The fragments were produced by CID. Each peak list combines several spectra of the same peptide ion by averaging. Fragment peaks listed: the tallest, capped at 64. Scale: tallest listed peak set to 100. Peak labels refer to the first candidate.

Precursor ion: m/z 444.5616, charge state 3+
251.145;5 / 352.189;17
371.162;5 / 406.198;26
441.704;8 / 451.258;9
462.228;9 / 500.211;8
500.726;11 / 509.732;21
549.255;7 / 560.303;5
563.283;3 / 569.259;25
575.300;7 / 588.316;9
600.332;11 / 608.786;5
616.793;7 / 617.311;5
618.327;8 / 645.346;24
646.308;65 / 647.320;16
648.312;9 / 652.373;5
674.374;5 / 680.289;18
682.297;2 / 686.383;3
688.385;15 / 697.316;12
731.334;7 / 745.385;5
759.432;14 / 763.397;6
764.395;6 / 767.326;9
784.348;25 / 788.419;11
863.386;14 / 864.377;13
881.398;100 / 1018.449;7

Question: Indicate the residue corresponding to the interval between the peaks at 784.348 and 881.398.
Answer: The residue matching the gap of 97.050 is proline (P), residue mass 97.053.

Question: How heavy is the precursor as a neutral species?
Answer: Computed: 1330.663 Da. Method: (m/z − 1.00728) × 3.

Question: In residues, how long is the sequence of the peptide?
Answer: 12 residues long.

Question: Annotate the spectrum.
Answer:
881.40	y8
406.20	y4
569.26	y5
784.35	y7
509.73	y9²⁺
680.29	y6-NH3
352.19	internal TIH
863.39	y8-H2O
864.38	y8-NH3
697.32	y6
500.73	y9-H2O²⁺
767.33	y7-NH3
451.26	b4
616.79	y11²⁺
1018.45	y9
763.40	b7
251.15	internal IH
745.39	b7-H2O

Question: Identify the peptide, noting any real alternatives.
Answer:
1. VTIHPSQYGSSR: 99%

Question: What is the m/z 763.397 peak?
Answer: m/z 763.397 is identified as b7, representing the first 7 residues (VTIHPSQ), charge 1+.

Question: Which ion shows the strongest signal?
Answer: m/z 881.398 corresponds to y8, i.e. the last 8 residues (PSQYGSSR), charge 1+.